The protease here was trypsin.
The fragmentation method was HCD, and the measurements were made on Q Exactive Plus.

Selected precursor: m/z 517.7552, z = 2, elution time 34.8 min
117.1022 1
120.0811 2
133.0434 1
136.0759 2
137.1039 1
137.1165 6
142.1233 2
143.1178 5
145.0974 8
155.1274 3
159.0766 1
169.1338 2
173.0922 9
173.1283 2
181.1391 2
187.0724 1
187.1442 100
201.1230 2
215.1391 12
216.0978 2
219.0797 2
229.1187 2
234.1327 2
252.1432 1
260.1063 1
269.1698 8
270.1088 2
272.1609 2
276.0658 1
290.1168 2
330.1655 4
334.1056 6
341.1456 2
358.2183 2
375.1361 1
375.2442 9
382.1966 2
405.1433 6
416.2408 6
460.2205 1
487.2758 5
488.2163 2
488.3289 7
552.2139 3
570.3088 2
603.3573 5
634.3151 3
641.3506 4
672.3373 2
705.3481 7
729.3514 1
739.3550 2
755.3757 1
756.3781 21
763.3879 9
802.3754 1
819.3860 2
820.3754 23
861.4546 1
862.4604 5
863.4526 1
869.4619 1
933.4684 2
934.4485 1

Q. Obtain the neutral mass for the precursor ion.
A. With 1.00728 as the proton mass, (m/z − 1.00728) × 2 = 1033.496 Da.

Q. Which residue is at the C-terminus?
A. Lysine [K].

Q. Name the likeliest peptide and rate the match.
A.
1. TLDAM(ox)AFNK(+8), probability 0.99

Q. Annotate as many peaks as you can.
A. {"187.1442": "a2", "820.3754": "y7", "756.3781": "y7-CH4SO", "215.1391": "b2", "269.1698": "y2", "705.3481": "y6", "416.2408": "y3", "405.1433": "int DAM(ox)A", "334.1056": "int DAM(ox)", "137.1165": "y1-H2O", "487.2758": "y4", "641.3506": "y6-CH4SO", "330.1655": "b3", "634.3151": "y5", "155.1274": "y1", "219.0797": "int AM(ox)", "201.1230": "int LD-CO", "120.0811": "imm. F", "570.3088": "y5-CH4SO", "229.1187": "int LD", "933.4684": "y8", "290.1168": "int AM(ox)A", "252.1432": "y2-NH3", "869.4619": "y8-CH4SO", "159.0766": "int DA-CO", "187.0724": "int DA"}

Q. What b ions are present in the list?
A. b2 and b3.

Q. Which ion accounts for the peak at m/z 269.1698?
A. At m/z 269.1698 the ion is y2, which denotes the last 2 residues (NK), charge 1+.